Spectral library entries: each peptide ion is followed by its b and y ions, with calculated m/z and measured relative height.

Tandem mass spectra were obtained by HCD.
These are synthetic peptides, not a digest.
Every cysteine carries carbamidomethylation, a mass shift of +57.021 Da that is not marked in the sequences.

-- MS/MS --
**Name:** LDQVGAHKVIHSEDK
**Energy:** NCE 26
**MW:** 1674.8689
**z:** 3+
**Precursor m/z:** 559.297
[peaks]
#1 147.113=12 = y1
#2 229.118=27 = b2
#3 262.140=13 = y2
#4 357.177=25 = b3
#5 364.682=4 = y6++
#6 414.217=4 = y7++
#7 425.233=5 = b8++
#8 456.245=10 = b4
#9 474.767=9 = b9++
#10 478.214=7 = y4
#11 478.264=6 = y8++
#12 531.309=5 = b10++
#13 546.793=9 = y9++
#14 582.312=7 = y10++
#15 599.838=3 = b11++
#16 610.823=100 = y11++
#17 615.273=11 = y5
#18 660.357=64 = y12++
#19 707.875=14 = b13++
#20 724.386=74 = y13++
#21 728.357=11 = y6
#22 765.389=15 = b14++
#23 781.900=97 = y14++
#24 827.426=12 = y7
#25 849.458=4 = b8
#26 955.521=5 = y8

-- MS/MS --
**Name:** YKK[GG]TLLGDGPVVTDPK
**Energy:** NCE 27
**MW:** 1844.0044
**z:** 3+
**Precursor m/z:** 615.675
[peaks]
#1 147.113=7 = y1
#2 244.166=100 = y2
#3 292.166=5 = b2
#4 359.193=4 = y3
#5 374.721=5 = b5++
#6 378.219=14 = y7++
#7 406.729=9 = y8++
#8 431.263=13 = b6++
#9 459.774=4 = b7++
#10 460.240=15 = y4
#11 517.287=11 = b8++
#12 534.303=3 = b3
#13 545.798=8 = b9++
#14 559.309=27 = y5
#15 594.325=8 = b10++
#16 635.351=9 = b4
#17 643.859=15 = b11++
#18 658.377=13 = y6
#19 693.393=9 = b12++
#20 743.917=2 = b13++
#21 748.435=24 = b5
#22 755.430=29 = y7
#23 777.430=4 = y14++
#24 801.430=17 = b14++
#25 812.451=23 = y8
#26 841.478=3 = y15++
#27 861.519=18 = b6
#28 918.541=6 = b7
#29 927.478=13 = y9
#30 984.500=43 = y10
#31 1033.568=13 = b8
#32 1090.589=14 = b9
#33 1097.584=9 = y11

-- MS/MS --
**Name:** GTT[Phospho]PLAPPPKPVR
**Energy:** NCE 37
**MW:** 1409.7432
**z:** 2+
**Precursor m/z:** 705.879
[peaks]
#1 175.119=3 = y1
#2 347.224=7 = y6++
#3 371.240=3 = y3
#4 395.750=16 = y7++
#5 431.269=2 = y8++
#6 536.337=4 = y10++
#7 596.388=6 = y5
#8 693.441=12 = y6
#9 790.493=100 = y7
#10 861.531=19 = y8
#11 974.615=5 = y9
#12 1071.667=11 = y10

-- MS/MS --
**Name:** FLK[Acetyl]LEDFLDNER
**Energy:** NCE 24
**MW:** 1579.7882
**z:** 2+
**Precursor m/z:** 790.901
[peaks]
#1 175.119=5 = y1
#2 261.160=13 = b2
#3 304.162=5 = y2
#4 418.204=11 = y3
#5 431.265=100 = b3
#6 533.231=23 = y4
#7 544.349=20 = b4
#8 646.315=18 = y5
#9 660.825=80 = y10++
#10 673.392=10 = b5
#11 717.367=13 = y11++
#12 788.419=9 = b6
#13 793.384=19 = y6
#14 908.411=37 = y7
#15 935.487=6 = b7
#16 1037.453=71 = y8
#17 1048.571=5 = b8
#18 1150.537=80 = y9
#19 1163.598=2 = b9
#20 1277.641=1 = b10
#21 1320.643=27 = y10
#22 1406.684=1 = b11

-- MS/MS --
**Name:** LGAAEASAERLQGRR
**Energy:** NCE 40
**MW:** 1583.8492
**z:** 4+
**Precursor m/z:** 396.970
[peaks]
#1 171.113=31 = b2
#2 175.119=100 = y1
#3 242.150=7 = b3
#4 315.196=5 = y5++
#5 329.193=2 = y8+++
#6 358.204=3 = y9+++
#7 381.883=5 = y10+++
#8 388.242=1 = y3
#9 393.246=6 = y6++
#10 493.286=9 = y8++
#11 516.300=4 = y4
#12 536.802=21 = y9++
#13 572.321=27 = y10++
#14 627.826=9 = b13++
#15 629.384=1 = y5
#16 636.842=13 = y11++
#17 672.361=7 = y12++

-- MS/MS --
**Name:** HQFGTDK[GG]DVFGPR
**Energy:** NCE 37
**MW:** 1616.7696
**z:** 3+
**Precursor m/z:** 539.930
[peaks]
#1 175.119=14 = y1
#2 266.125=38 = b2
#3 272.172=7 = y2
#4 329.193=46 = y3
#5 413.193=7 = b3
#6 470.215=6 = b4
#7 476.262=100 = y4
#8 571.262=5 = b5
#9 575.330=52 = y5
#10 686.289=19 = b6
#11 690.357=63 = y6
#12 928.427=2 = b7
#13 932.495=5 = y7
#14 1043.454=3 = b8
#15 1047.522=3 = y8
#16 1148.569=2 = y9

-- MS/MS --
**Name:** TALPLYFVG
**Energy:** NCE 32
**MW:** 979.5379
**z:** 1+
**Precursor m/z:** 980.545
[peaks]
#1 173.092=49 = b2
#2 175.108=18 = y2
#3 286.176=60 = b3
#4 322.176=9 = y3
#5 383.229=100 = b4
#6 485.239=16 = y4
#7 496.313=44 = b5
#8 659.376=56 = b6
#9 695.376=83 = y6
#10 806.445=27 = b7
#11 808.460=14 = y7
#12 905.513=8 = b8

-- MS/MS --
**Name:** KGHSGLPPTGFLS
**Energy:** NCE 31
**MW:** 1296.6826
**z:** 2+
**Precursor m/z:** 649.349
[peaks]
#1 106.050=5 = y1
#2 110.071=11 = immonium H
#3 186.124=3 = b2
#4 219.134=40 = y2
#5 323.183=6 = b3
#6 339.190=14 = b7++
#7 366.202=2 = y3
#8 387.716=7 = b8++
#9 410.215=6 = b4
#10 423.224=1 = y4
#11 438.240=9 = b9++
#12 466.751=63 = b10++
#13 524.271=1 = y5
#14 540.285=100 = b11++
#15 580.320=93 = b6
#16 596.827=38 = b12++
#17 621.324=13 = y6
#18 677.373=12 = b7
#19 718.377=67 = y7
#20 774.426=1 = b8
#21 831.461=3 = y8
#22 875.473=11 = b9
#23 888.483=2 = y9
#24 932.495=61 = b10
#25 1079.563=77 = b11
#26 1112.573=1 = y11

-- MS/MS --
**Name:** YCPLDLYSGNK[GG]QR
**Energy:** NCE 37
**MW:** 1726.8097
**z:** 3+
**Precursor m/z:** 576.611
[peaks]
#1 175.119=20 = y1
#2 273.161=1 = y3++
#3 303.178=16 = y2
#4 324.101=30 = b2
#5 330.183=3 = y4++
#6 358.694=2 = y5++
#7 402.210=4 = y6++
#8 421.154=1 = b3
#9 483.741=2 = y7++
#10 534.238=2 = b4
#11 545.315=13 = y3
#12 649.265=5 = b5
#13 659.358=15 = y4
#14 702.865=3 = y11++
#15 716.380=47 = y5
#16 762.349=6 = b6
#17 803.412=100 = y6
#18 966.475=56 = y7
#19 1079.559=20 = y8
#20 1194.586=34 = y9
#21 1307.670=9 = y10

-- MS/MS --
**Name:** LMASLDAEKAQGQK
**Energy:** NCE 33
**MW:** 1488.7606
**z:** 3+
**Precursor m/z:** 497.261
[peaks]
#1 147.113=85 = y1
#2 266.148=3 = y5++
#3 275.171=10 = y2
#4 330.195=19 = y6++
#5 332.193=31 = y3
#6 394.717=8 = y7++
#7 403.201=13 = b4
#8 430.235=56 = y8++
#9 460.251=37 = y4
#10 487.749=92 = y9++
#11 531.289=97 = y5
#12 544.291=100 = y10++
#13 659.383=55 = y6
#14 672.335=3 = b13++
#15 788.426=37 = y7
#16 859.463=45 = y8
#17 974.490=97 = y9
#18 1087.574=29 = y10